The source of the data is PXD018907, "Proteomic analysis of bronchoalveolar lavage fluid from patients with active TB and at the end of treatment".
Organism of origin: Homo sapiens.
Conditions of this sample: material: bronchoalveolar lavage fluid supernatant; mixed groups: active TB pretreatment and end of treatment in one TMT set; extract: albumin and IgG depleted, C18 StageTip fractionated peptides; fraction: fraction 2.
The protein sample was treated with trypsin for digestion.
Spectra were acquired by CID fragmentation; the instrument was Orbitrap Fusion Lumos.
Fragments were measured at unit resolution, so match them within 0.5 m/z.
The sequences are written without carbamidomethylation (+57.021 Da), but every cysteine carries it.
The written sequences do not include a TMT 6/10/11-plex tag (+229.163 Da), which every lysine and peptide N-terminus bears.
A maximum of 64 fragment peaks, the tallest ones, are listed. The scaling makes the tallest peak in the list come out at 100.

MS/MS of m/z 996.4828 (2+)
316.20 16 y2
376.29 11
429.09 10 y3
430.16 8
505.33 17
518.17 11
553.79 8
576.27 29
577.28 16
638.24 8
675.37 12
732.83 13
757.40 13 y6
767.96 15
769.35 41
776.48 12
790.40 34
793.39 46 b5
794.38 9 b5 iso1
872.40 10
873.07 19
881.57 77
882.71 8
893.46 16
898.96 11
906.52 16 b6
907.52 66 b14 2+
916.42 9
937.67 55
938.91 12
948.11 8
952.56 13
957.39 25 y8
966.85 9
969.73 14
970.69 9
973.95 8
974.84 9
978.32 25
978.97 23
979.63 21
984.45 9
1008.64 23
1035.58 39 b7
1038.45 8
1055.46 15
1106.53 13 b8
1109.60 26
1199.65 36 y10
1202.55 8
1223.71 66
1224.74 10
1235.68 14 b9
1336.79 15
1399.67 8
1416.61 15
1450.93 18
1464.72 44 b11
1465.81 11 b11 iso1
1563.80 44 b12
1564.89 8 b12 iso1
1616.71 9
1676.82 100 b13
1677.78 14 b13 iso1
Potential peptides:
#1 SLFTDLEAENDVLHC | 0.99
PTMs: only the fixed ones | Molecular formula: C83[13C]4H135N20[15N]O30S | Calculated monoisotopic mass: 1990.9509 Da | Explained intensity: 39% | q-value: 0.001 | From protein: Alpha-2-macroglobulin (A2M, P01023) | Location: 72-86 | Organism: Homo sapiens | Measured neutral mass: 1990.951 Da | Termini: one end was not made by the enzyme | Order taken from the database: S1-D5, N10-D11